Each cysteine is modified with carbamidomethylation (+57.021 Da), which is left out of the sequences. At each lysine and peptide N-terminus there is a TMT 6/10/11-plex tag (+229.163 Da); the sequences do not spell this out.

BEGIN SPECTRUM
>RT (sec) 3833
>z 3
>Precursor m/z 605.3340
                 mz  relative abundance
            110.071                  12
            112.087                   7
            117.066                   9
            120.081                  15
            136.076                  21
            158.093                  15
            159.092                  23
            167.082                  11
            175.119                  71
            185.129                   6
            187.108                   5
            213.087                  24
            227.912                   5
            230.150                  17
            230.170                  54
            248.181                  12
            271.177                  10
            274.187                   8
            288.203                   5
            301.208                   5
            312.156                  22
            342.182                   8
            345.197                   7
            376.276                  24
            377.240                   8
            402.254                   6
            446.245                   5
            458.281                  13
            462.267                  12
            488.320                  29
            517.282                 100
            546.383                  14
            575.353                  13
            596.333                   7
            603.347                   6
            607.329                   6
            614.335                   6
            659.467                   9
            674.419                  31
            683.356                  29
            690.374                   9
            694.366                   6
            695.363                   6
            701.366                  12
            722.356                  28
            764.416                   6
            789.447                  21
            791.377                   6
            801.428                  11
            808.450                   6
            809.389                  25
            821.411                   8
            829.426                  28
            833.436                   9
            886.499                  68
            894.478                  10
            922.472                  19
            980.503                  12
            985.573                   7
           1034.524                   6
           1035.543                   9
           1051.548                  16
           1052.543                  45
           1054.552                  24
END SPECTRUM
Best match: ATDPSQVPDVISSIR
Conf.: 0.99
Alternatives: none in contention
Chemical formula: C75[13C]4H133N20[15N]O27
Theoretical neutral mass: 1812.9784 Da
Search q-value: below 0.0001
Protein match: TBC1 domain family member 4 (TBC1D4, O60343)
Species: Homo sapiens
Measured neutral mass: 1812.980 Da
Stretches of unproven order: none
Assigned peaks:
| m/z | ion |
|---|---|
| 112.09 | immonium R-NH3 |
| 158.09 | y1-NH3 |
| 175.12 | y1 |
| 213.09 | internal-DP |
| 230.17 | intact tag |
| 271.18 | y2-NH3 |
| 288.20 | y2 |
| 301.21 | b1 |
| 312.16 | internal-VPD |
| 402.25 | b2 |
| 462.27 | y4 |
| 517.28 | b3 |
| 575.35 | y5 |
| 614.34 | b4 |
| 674.42 | y6 |
| 683.36 | b5-H2O |
| 701.37 | b5 |
| 789.45 | y7 |
| 801.43 | a6 |
| 829.43 | b6 |
| 886.50 | y8 |
| 985.57 | y9 |

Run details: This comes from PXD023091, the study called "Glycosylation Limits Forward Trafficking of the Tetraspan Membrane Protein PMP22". Sample source (organism): Homo sapiens. Sample details: strain: HEK293; material: cell lysate; treatment: anti-myc co-immunoprecipitation (PMP22 bait); extract: anti-myc immunoprecipitate; method: TMT 6-plex, MudPIT LC-MS/MS. Proteolysis: trypsin. Fragmentation: HCD.